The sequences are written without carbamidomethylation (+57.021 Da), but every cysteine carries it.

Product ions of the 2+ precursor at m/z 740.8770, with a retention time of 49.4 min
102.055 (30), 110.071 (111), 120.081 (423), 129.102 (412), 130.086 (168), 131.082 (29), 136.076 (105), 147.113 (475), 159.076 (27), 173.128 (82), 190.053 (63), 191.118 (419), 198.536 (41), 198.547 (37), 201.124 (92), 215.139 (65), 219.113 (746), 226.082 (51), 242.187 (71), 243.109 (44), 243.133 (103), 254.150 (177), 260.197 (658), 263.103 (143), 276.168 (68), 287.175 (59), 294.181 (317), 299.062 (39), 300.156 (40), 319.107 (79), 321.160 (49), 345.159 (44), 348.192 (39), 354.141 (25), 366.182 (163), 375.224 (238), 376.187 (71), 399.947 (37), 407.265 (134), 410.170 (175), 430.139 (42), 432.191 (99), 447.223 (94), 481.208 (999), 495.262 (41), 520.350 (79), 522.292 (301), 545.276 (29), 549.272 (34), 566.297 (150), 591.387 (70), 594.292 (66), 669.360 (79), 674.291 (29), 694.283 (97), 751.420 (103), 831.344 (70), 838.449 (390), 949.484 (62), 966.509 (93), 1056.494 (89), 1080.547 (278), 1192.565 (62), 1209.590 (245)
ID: ASIENQSCALIFK
Match confidence: very strong
Elemental formula: C64H105N17O21S
Calculated mass: 1479.7392 Da
Precursor error: +0.2 ppm
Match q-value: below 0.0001
Source protein: Dolichyl-diphosphooligosaccharide--protein glycosyltransferase subunit DAD1 (G4LYA4)
Species: Schistosoma mansoni
Measured neutral mass: 1479.739 Da
Order not fixed by the main ion series: A1-S2
Assignments: immonium E = 102.055; immonium F = 120.081; y1-H2O = 129.102; y1-NH3 = 130.086; a2 = 131.082; y1 = 147.113; b2 = 159.076; b3-H2O = 254.150; y2-H2O = 276.168; y2 = 294.181; internal SCA = 319.107; internal CAL = 345.159; y3 = 407.265; internal SCAL = 432.191; y4 = 520.350; y5 = 591.387; y6 = 751.420; y7 = 838.449; y8-NH3 = 949.484; y8 = 966.509; y9 = 1080.547; y10-NH3 = 1192.565; y10 = 1209.590

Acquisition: Material from Schistosoma mansoni was analysed. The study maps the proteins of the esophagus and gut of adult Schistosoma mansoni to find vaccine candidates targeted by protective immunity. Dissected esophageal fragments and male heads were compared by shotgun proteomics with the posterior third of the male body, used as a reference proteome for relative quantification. Sample details: material: esophageal fragment; time: adult, 45 days after mouse infection. The digest was prepared with trypsin.